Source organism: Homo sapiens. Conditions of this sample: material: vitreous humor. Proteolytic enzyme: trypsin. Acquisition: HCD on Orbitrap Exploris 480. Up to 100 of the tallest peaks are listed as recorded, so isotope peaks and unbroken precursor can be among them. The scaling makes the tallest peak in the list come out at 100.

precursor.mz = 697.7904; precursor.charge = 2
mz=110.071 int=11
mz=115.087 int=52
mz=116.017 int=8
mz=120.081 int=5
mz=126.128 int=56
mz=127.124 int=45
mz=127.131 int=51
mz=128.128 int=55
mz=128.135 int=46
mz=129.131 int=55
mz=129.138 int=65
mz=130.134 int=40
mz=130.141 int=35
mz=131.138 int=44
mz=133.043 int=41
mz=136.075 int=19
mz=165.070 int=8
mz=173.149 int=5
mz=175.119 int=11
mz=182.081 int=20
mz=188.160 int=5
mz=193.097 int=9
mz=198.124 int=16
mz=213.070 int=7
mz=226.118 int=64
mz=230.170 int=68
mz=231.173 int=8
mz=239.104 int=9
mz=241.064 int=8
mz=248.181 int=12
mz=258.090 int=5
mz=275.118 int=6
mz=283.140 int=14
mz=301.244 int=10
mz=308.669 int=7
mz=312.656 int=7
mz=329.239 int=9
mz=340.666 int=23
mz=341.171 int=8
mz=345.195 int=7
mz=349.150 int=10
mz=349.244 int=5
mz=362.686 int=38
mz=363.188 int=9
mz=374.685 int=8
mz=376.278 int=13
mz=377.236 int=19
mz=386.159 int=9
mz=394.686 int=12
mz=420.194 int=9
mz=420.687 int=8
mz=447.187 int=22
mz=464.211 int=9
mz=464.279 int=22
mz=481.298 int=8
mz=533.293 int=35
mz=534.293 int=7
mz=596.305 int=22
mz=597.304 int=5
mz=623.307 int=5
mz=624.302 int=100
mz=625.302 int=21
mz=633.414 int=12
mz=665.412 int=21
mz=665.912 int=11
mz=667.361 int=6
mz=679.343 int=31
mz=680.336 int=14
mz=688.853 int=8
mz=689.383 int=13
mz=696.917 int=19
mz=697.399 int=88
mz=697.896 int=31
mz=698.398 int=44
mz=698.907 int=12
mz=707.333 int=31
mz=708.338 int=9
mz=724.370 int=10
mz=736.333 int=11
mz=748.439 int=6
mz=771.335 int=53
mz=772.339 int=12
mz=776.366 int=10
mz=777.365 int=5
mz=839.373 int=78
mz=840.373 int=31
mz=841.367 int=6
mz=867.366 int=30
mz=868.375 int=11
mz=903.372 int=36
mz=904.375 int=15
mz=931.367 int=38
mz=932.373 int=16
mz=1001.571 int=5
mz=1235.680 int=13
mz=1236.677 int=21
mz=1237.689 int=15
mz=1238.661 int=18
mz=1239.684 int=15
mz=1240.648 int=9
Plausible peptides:
1. [TMT6plex]-FSC[Carbamidomethyl]M[Oxidation]C[Carbamidomethyl]PQGY | secure
Mods: a TMT 6/10/11-plex tag on the N-terminus, carbamidomethylation on C3, oxidation on M4 and carbamidomethylation on C5; Formula: C56[13C]4H88N13[15N]O18S3; Calculated mass: 1393.5668 Da; Error: -0.4 ppm; Explained intensity: 53%; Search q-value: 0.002; Organism: Homo sapiens; Observed mass: 1393.566 Da; Residues the ladder does not order: P6-Q7
Fragment matches:
120.081  F immonium
126.128  reporter
127.124  reporter
127.131  reporter
128.128  reporter
128.135  reporter
129.131  reporter
129.138  reporter
130.134  reporter
130.141  reporter
131.138  reporter
133.043  C(cam) immonium
136.075  Y immonium
182.081  y1
230.170  whole tag
231.173  whole tag M+1
239.104  y2
283.140  int(PQG)
349.150  y3-H2O
349.244  a1
377.236  b1
447.187  y4-NH3
464.211  y4
464.279  b2
596.305  a3
597.304  a3 M+1
624.302  b3
625.302  b3 M+1
707.333  b4-CH4SO
708.338  b4-CH4SO M+1
771.335  b4
772.339  b4 M+1
867.366  b5-CH4SO
868.375  b5-CH4SO M+1
903.372  a5
904.375  a5 M+1
931.367  b5
932.373  b5 M+1